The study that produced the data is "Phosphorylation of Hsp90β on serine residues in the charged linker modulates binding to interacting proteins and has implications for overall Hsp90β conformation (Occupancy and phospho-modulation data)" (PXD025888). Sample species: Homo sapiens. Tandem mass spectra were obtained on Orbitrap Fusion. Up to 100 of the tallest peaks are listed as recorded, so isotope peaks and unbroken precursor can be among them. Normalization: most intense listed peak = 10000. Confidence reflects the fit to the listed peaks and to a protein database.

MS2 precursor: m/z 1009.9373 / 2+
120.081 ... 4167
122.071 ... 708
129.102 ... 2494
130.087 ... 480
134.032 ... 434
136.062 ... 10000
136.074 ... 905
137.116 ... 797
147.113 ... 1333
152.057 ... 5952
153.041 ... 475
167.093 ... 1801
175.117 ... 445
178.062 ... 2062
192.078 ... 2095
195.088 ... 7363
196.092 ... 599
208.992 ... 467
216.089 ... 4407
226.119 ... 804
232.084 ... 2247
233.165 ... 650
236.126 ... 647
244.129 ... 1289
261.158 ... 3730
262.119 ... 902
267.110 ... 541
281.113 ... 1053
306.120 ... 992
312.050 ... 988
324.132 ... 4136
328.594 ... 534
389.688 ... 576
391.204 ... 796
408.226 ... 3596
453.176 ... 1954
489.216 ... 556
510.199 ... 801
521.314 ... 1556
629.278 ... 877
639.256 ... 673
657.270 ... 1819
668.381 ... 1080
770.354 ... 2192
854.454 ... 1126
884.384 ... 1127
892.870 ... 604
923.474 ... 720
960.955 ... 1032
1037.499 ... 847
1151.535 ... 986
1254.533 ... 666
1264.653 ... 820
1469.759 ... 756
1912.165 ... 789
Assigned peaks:
m/z 147.11: y1 +K
m/z 261.16: y2 +N
m/z 408.23: y3 +F
m/z 521.31: y4 +L
m/z 668.38: y5 +F
m/z 854.45: y7 +GE
m/z 195.09: b2 +GH
m/z 324.13: b3 +E
m/z 453.18: b4 +E
m/z 510.20: b5 +G
m/z 657.27: b6 +F
m/z 770.35: b7 +L
m/z 884.38: b8 +N
m/z 129.10: y1-H2O
m/z 130.09: y1-NH3
m/z 244.13: y2-NH3
m/z 391.20: y3-NH3
m/z 923.47: y8-H3PO4
m/z 1037.50: y9-H3PO4
m/z 1264.65: y11-H3PO4
m/z 306.12: b3-H2O
m/z 639.26: b6-H2O
m/z 167.09: a2
m/z 629.28: a6
m/z 960.96: prec-H3PO4^2
m/z 262.12: int. FN
m/z 267.11: int. HE
m/z 120.08: immonium F
m/z 196.09: b2 iso1
ID: GHEEGFLNNS[Phospho]GEFLFNK, confident
Mods: phosphorylation on S10; Elemental formula: C87H124N23O31P; Calculated monoisotopic mass: 2017.8571 Da; Error: +1.4 ppm; From protein: Mitogen-activated protein kinase 6 (MAPK6, Q16659); Position in protein: 656-672; Organism: Homo sapiens; Order taken from the database: G1-H2, N9-S10, G11-E12